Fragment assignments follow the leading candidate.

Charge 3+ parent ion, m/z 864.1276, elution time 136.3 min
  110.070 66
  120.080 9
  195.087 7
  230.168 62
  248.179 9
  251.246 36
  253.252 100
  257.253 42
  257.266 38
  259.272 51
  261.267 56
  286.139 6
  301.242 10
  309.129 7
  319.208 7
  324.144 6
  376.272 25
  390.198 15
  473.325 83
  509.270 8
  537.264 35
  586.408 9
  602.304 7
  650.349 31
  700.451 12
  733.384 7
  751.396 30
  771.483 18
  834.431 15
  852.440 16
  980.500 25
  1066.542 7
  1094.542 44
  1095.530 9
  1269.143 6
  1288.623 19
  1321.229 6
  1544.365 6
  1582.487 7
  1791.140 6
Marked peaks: 110.07 is Imm-H, 120.08 is Imm-F, 195.09 is internal HG, 230.17 is whole tag, 286.14 is internal AVD, 309.13 is internal NHG, 376.27 is y1, 390.20 is b1, 473.33 is y2, 509.27 is a2, 537.26 is b2, 586.41 is y3, 650.35 is b3, 700.45 is y4, 733.38 is b4-H2O, 751.40 is b4, 771.48 is y5, 834.43 is b5-H2O, 852.44 is b5, 980.50 is b6, 1066.54 is a7, 1094.54 is b7, 1288.62 is b9
Assignment: (+229.16)-C(+57.02)FITTQNHGFAVDVANLPK(+229.16)
Est. probability: 0.99
Modifications: a TMT 6/10/11-plex tag on the N-terminus, carbamidomethylation on C1 and a TMT 6/10/11-plex tag on K19 | Precursor error: -6.5 ppm | Bond coverage: 13 of 18 | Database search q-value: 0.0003 | Source protein: carbamoyl-phosphate synthase (glutamine-hydrolyzing) (MGAL_10B013023, A0A8B6BPD6) | Taxon: Mytilus galloprovincialis | Measured neutral mass: 2589.361 Da | Residues the ladder does not order: H8-G9, F10-V14

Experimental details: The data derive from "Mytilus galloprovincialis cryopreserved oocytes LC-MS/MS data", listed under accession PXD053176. The biological source of the sample is Mytilus galloprovincialis. Sample details: material: oocytes; multiplexed conditions: seawater control, DMSO 1.5 M, ethylene glycol 1.5 M, each cryoprotectant with flash freezing or monitored slow freezing; fraction: 7. Enzyme used for proteolysis: trypsin. Instrument used: LTQ Orbitrap Elite.